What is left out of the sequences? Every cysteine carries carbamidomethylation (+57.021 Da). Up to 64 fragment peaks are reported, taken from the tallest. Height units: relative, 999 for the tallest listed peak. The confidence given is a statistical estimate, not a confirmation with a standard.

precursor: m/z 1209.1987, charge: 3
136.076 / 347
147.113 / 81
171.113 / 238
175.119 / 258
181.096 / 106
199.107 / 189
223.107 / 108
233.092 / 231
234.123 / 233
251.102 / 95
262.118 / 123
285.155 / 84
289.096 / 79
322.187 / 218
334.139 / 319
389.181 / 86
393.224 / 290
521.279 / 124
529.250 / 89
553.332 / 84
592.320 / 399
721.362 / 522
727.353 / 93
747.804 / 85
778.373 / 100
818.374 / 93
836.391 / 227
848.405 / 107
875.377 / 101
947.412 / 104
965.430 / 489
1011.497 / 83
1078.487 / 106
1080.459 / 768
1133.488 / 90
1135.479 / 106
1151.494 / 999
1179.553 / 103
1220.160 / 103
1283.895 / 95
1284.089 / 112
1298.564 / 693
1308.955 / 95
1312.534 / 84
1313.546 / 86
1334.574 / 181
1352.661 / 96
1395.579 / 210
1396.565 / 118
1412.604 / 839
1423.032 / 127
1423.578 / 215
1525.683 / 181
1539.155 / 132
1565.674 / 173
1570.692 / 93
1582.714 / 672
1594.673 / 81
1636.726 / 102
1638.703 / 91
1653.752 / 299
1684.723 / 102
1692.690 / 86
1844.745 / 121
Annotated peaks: [(175.119, "y1 +R"), (322.187, "y2 +F"), (393.224, "y3 +A"), (521.279, "y4 +Q"), (592.320, "y5 +A"), (721.362, "y6 +E"), (836.391, "y7 +D"), (965.430, "y8 +E"), (1080.459, "y9 +D"), (1151.494, "y10 +A"), (1298.564, "y11 +F"), (1412.604, "y12 +N"), (1525.683, "y13 +L"), (1582.714, "y14 +G"), (1653.752, "y15 +A"), (251.102, "b2 +YS"), (1078.487, "b9"), (1179.553, "b10 +T"), (1684.723, "b15"), (1844.745, "b16 +C"), (1395.579, "b25(2+)"), (818.374, "y7-18"), (947.412, "y8-18"), (1133.488, "y10-18"), (1565.674, "y14-17"), (1636.726, "y15-17"), (233.092, "b2-18"), (334.139, "b3-18"), (223.107, "a2"), (171.113, "internal GL"), (181.096, "internal TP-18"), (199.107, "internal TP"), (234.123, "internal NF-28"), (262.118, "internal NF"), (285.155, "internal GLN"), (289.096, "internal CQ"), (727.353, "internal PTPFFH"), (136.076, "imm. Y")]
Suggested sequence: YSTPTPFFHTFAGDDCQAGLNFADEDEAQAFR
Conf.: 99%
Chemical formula: C161H221N41O54S | Precursor error: +5.9 ppm | Share of listed intensity explained: 79% | Bond coverage: 20 of 31 | From protein: Actin nucleation-promoting factor WAS (WAS, P42768) | Protein positions: 107-138 | Organism: Homo sapiens | Order not shown by the fragments: Y1-S2, T3-H9, F11-D15

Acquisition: Species: Homo sapiens. Experimental condition: clinical group: histologically normal; time: adult; material: natural killer cells; extract: basic reversed-phase peptide fractionation; method: basic reversed-phase fractionation, LTQ Orbitrap Elite; fraction: 15. Fragmentation was done with HCD.